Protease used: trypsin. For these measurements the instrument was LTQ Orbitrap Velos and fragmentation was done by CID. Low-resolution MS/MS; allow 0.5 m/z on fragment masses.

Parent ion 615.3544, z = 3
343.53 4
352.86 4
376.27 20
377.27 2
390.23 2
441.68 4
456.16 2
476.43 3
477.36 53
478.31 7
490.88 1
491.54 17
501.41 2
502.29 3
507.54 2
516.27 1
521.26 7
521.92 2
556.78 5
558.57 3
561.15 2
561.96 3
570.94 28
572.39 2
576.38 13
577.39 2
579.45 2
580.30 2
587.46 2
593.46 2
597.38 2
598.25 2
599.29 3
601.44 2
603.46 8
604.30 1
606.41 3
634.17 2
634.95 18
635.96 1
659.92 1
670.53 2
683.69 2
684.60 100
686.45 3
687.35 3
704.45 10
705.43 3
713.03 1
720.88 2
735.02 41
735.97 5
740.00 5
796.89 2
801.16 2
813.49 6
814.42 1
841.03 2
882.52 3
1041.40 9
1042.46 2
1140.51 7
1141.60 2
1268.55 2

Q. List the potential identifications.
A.
#1 [TMT6plex]-LPLMEC[Nethylmaleimide]VQVTK[TMT6plex] (0.99)

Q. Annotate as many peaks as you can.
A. y(4)²⁺ = 352.86; y(1) = 376.27; y(1) 13C = 377.27; y(2) = 477.36; y(2) 13C = 478.31; b(6)²⁺ = 521.26; b(7)-H2O²⁺ = 561.96; b(7)²⁺ = 570.94; y(3) = 576.38; y(3) 13C = 577.39; b(8)²⁺ = 634.95; b(9)²⁺ = 684.60; y(4)-H2O = 686.45; y(4) = 704.45; y(4) 13C = 705.43; b(10)²⁺ = 735.02; b(5) = 813.49; b(5) 13C = 814.42; b(6) = 1041.40; b(6) 13C = 1042.46; b(7) = 1140.51; b(7) 13C = 1141.60; b(8) = 1268.55

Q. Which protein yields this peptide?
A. ATP-dependent 6-phosphofructokinase, liver type (Pfkl, P12382), residues 346 to 356; it is shared, with other genes numbering 1.

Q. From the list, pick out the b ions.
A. b5, b6, b7, b8, b9 and b10.

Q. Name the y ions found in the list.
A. y1, y2, y3 and y4.

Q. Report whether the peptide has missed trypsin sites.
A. No missed sites.